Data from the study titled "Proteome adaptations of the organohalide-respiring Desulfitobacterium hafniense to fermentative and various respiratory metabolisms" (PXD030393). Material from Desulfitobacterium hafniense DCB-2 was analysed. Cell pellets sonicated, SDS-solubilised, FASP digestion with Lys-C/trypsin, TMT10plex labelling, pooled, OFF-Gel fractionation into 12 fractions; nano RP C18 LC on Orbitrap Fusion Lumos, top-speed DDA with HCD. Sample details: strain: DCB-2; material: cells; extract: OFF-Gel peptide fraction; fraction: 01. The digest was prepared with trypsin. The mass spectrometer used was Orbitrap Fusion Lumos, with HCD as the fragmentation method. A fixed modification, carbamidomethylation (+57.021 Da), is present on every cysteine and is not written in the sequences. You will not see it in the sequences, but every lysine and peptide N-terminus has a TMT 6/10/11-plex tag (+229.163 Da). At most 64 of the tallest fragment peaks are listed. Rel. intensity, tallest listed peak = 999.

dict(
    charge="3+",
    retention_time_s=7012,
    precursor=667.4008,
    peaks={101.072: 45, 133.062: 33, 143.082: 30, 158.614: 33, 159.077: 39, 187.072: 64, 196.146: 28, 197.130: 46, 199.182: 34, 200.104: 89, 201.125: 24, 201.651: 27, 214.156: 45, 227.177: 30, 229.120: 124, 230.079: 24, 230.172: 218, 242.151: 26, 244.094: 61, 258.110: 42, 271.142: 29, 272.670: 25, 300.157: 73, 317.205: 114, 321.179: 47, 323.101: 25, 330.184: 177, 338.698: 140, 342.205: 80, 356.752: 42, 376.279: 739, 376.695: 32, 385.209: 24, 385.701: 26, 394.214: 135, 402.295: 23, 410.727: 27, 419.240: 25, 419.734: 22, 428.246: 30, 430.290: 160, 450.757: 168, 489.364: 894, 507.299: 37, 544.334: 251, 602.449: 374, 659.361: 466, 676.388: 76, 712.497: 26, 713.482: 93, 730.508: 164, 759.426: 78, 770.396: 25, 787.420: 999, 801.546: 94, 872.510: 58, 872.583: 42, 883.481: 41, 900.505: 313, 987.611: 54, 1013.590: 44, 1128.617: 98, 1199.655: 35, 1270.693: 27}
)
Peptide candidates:
1. SLNDQILDAAQLLK (confident)
Share of listed intensity explained: 84%; Source protein: Alanine--tRNA ligase (alaS, Q24UT2); Species: Desulfitobacterium hafniense; Measured neutral mass: 1999.181 Da; Order not fixed by the main ion series: none
Labelled peaks: immonium Q = 101.072, AA internal = 143.082, DA-CO internal = 159.077, DA internal = 187.072, IL-CO internal = 199.182, AQ internal = 200.104, LD-CO internal = 201.125, QI-CO internal = 214.156, IL internal = 227.177, LD internal = 229.120, ND internal = 230.079, tag ion = 230.172, QI internal = 242.151, DQ internal = 244.094, DAA internal = 258.110, AAQ internal = 271.142, LDA internal = 300.157, b1 = 317.205, ILD internal = 342.205, y1 = 376.279, a2 = 402.295, b2 = 430.290, y2 = 489.364, b3 = 544.334, y3 = 602.449, b4 = 659.361, y4-H2O = 712.497, y4-NH3 = 713.482, y4 = 730.508, a5 = 759.426, b5-NH3 = 770.396, b5 = 787.420, y5 = 801.546, a6 = 872.510, y6 = 872.583, b6-NH3 = 883.481, b6 = 900.505, y7 = 987.611, b7 = 1013.590, b8 = 1128.617, b9 = 1199.655, b10 = 1270.693